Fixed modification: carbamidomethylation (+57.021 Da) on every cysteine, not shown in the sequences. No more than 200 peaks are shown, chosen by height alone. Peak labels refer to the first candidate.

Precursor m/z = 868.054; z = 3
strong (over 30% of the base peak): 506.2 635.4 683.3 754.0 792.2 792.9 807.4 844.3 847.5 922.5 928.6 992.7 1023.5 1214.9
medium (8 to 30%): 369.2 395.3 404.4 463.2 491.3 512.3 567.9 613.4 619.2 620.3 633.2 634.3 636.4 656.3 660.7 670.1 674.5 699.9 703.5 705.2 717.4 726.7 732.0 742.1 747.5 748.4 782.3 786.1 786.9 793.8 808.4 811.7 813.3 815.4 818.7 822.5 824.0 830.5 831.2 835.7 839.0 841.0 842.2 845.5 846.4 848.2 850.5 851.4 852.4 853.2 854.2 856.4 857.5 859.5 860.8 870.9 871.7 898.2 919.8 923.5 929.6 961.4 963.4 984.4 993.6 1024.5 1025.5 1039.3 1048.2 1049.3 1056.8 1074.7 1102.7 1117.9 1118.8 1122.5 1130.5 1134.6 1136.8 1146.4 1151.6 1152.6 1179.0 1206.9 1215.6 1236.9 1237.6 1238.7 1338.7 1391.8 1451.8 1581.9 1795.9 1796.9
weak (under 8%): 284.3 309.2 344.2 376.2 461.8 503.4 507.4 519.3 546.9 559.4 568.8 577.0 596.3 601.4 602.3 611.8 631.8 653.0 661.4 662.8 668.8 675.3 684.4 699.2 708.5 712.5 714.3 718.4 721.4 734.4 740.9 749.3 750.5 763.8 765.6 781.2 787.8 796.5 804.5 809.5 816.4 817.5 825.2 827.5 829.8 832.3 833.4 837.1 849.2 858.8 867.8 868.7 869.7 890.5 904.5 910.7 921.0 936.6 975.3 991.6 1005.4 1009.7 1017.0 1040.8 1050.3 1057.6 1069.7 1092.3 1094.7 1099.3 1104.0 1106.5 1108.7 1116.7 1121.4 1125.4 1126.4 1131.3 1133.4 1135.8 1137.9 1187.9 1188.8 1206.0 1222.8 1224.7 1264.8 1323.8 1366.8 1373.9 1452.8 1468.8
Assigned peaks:
369.2: y3
506.2: y4
635.4: y5
807.4: y7
404.4: y7 2+
922.5: y8
1023.5: y9
512.3: y9 2+
1151.6: y10
1264.8: y11
633.2: y11 2+
683.3: y12 2+
740.9: y13 2+
822.5: y14 2+
870.9: y15 2+
928.6: y16 2+
992.7: y17 2+
1056.8: y18 2+
754.0: y19 3+
792.2: y20 3+
344.2: b3
491.3: b4
747.5: b6
1122.5: b9
1237.6: b10
1338.7: b11
670.1: b11 2+
1451.8: b12
726.7: b12 2+
841.0: b14 2+
1795.9: b15
1117.9: b19 2+
1214.9: b21 2+
717.4: b12-H2O 2+
507.4: y4 M+1
636.4: y5 M+1
748.4: b6 M+1
808.4: y7 M+1
923.5: y8 M+1
1024.5: y9 M+1
1152.6: y10 M+1
1238.7: b10 M+1
1452.8: b12 M+1
1796.9: b15 M+1
Plausible peptides:
1. IDDFQKDPYDTLQTDGDEHGHR	0.99
Backbone bonds with an ion: 18 of 21; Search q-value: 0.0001; Species: Trypanosoma brucei; Precursor neutral mass: 2601.140 Da; Order not shown by the fragments: I1-D2, G16-D17, G20-H21

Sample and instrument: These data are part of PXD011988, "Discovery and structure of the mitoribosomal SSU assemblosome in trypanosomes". The biological material was derived from Trypanosoma brucei brucei TREU927. Sample details: strain: TREU927; material: affinity-purified mitoribosomal small subunit assembly intermediate. Proteolytic enzyme: trypsin. Spectra were acquired on LTQ Orbitrap Elite. MS2 resolution: low (0.5 m/z tolerance).